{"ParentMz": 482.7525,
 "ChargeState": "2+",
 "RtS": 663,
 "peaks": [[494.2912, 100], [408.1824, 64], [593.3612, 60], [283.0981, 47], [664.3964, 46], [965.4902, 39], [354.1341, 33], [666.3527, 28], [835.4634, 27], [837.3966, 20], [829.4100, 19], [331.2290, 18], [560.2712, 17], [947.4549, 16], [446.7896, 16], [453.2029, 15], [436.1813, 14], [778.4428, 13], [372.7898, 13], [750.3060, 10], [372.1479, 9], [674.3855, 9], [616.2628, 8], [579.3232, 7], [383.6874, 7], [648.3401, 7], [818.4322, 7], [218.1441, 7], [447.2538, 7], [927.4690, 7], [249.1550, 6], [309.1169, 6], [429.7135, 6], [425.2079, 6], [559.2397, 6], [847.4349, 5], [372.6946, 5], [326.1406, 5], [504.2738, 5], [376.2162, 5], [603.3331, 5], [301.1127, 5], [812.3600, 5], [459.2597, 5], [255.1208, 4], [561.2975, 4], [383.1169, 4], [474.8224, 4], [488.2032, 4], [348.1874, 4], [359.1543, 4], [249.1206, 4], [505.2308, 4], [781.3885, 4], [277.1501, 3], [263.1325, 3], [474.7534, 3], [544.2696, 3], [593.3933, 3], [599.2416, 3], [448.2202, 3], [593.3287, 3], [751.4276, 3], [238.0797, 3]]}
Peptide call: EGNAVYLAK
Confidence in the match: high, 99%
Calculated mass: 963.5025 Da
Precursor mass error: -12.5 ppm
Matched intensity: 49%
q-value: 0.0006
Measured neutral mass: 963.490 Da
Order not fixed by the main ion series: A8-K9
Matched peaks:
ion	m/z
y2	218.14
YL internal	277.15
b3-H2O	283.10
b3	301.11
y3	331.23
YLA internal	348.19
b4-H2O	354.13
b4	372.15
AVYL internal	447.25
b5-H2O	453.20
y4	494.29
y5	593.36
b6-H2O	616.26
y6	664.40
y7	778.44
y8-NH3	818.43
y8	835.46

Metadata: Proteolysis was carried out with trypsin.